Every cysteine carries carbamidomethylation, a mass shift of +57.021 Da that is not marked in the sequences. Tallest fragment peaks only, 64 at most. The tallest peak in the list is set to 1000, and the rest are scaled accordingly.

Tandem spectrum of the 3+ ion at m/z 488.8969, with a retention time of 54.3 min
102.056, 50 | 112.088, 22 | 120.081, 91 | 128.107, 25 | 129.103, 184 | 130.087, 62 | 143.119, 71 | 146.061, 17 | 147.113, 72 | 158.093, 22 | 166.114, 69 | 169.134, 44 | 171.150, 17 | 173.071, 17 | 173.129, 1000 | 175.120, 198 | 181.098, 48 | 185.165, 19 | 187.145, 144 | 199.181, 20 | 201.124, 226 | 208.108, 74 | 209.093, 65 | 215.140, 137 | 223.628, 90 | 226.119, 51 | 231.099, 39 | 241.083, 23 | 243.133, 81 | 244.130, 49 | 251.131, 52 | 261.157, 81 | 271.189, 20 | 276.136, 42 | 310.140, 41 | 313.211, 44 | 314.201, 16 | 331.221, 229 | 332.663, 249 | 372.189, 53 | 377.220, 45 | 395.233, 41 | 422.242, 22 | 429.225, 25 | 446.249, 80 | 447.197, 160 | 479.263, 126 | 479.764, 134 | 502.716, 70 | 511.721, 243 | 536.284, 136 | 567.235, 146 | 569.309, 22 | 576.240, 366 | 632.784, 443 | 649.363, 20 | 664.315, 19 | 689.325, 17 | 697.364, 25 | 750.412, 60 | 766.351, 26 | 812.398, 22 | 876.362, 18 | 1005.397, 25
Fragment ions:
mz,ion
175.120,y1
331.221,y2
166.114,y2^2
446.249,y3
223.628,y3^2
664.315,y4
332.663,y4^2
447.197,y7^2
511.721,y8^2
576.240,y9^2
632.784,y10^2
689.325,y11^2
201.124,b2
158.093,y1-NH3
313.211,y2-H2O
429.225,y3-NH3
876.362,y7-NH3
1005.397,y8-NH3
502.716,y8-H2O^2
567.235,y9-H2O^2
173.129,a2
215.140,internal-IE-CO
243.133,internal-IE
102.056,immonium E
112.088,immonium R-NH3
Peptide candidates:
- SLIEEGGDW(+31.99)DRR	highly likely, 90%
Monoisotopic mass: 1463.6641 Da
Cleavages seen: 9 of 11
Source protein: 26S proteasome non-ATPase regulatory subunit 6 (PSMD6, Q15008)
Protein positions: 166-177
Order not shown by the fragments: G6-D8

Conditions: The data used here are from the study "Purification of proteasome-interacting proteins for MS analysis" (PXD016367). organism=Homo sapiens. Recorded for this sample: strain: HCT116; material: cells; genotype: PSMD6-EGFP-3xFLAG knock-in (homozygous); treatment: formaldehyde cross-linking 0.2%; extract: anti-FLAG pull-down, FLAG peptide elution. Protease for the digest: trypsin. The instrument was Q Exactive, and the fragmentation method was HCD.